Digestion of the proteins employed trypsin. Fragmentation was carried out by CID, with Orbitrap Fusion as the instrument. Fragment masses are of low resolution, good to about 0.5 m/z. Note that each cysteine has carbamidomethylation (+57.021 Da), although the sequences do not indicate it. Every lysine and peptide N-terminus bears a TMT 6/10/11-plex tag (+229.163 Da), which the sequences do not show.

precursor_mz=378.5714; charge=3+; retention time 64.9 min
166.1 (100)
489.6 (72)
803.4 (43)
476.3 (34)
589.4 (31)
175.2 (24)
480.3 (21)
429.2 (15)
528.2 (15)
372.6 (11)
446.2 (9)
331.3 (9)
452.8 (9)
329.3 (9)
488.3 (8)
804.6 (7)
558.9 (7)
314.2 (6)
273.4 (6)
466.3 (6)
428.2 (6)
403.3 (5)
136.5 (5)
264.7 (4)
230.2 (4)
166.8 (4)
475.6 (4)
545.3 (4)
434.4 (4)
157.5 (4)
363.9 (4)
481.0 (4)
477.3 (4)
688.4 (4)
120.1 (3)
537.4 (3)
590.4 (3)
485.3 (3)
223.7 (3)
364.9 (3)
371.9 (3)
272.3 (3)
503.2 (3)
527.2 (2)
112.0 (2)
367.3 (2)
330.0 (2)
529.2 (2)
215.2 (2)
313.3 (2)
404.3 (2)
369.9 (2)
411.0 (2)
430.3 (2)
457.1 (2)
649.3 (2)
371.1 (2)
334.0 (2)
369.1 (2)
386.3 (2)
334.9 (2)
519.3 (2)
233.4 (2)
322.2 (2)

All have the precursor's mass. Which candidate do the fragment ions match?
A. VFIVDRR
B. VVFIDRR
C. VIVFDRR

A
The b and y ions that match come to 15 for A, 12 for B and 10 for C.

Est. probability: 99%
Matched peaks: 120.1 (immonium F); 166.1 (y2++); 175.2 (y1+); 223.7 (y3++); 273.4 (y4++); 314.2 (y2-NH3+); 329.3 (b1+); 331.3 (y2+); 372.6 (precursor-H2O+++); 403.3 (y6++); 428.2 (y3-H2O+); 429.2 (y3-NH3+); 430.3 (y3-NH3+ isotope); 446.2 (y3+); 476.3 (b2+); 477.3 (b2+ isotope); 480.3 (b6++); 528.2 (y4-NH3+); 529.2 (y4-NH3+ isotope); 545.3 (y4+); 589.4 (b3+); 590.4 (b3+ isotope); 688.4 (b4+); 803.4 (b5+); 804.6 (b5+ isotope)